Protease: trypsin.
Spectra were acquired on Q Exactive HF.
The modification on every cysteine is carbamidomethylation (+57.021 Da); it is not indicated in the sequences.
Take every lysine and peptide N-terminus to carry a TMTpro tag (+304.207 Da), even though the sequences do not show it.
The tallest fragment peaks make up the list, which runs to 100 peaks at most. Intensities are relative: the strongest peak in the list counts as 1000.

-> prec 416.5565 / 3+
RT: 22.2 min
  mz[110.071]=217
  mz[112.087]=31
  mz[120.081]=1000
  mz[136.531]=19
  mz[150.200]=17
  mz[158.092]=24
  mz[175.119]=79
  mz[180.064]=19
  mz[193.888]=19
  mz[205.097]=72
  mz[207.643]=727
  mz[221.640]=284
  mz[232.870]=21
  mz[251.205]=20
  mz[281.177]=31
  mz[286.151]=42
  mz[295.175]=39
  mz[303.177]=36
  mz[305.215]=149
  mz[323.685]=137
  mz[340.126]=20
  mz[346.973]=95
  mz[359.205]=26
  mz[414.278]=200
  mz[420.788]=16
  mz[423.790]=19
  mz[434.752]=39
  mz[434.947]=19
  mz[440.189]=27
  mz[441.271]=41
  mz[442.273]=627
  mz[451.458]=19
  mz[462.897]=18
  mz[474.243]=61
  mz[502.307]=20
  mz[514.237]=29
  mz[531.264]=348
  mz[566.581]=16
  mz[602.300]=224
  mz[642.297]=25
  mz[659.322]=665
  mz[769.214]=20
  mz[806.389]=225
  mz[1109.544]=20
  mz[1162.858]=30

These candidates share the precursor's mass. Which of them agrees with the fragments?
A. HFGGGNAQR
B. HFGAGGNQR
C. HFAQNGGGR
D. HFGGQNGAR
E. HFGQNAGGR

Candidate B: HFGAGGNQR.

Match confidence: high, 99%
Fragment annotation: 175.119 -> y1 | 303.177 -> y2 | 474.243 -> y4 | 531.264 -> y5 | 602.300 -> y6 | 659.322 -> y7 | 806.389 -> y8 | 442.273 -> b1 | 221.640 -> b1²⁺ | 295.175 -> b2²⁺ | 323.685 -> b3²⁺ | 359.205 -> b4²⁺ | 158.092 -> y1-NH3 | 286.151 -> y2-NH3 | 514.237 -> y5-NH3 | 642.297 -> y7-NH3 | 414.278 -> a1 | 205.097 -> FG internal | 110.071 -> immonium H | 112.087 -> immonium R-NH3 | 120.081 -> immonium F | 305.215 -> whole tag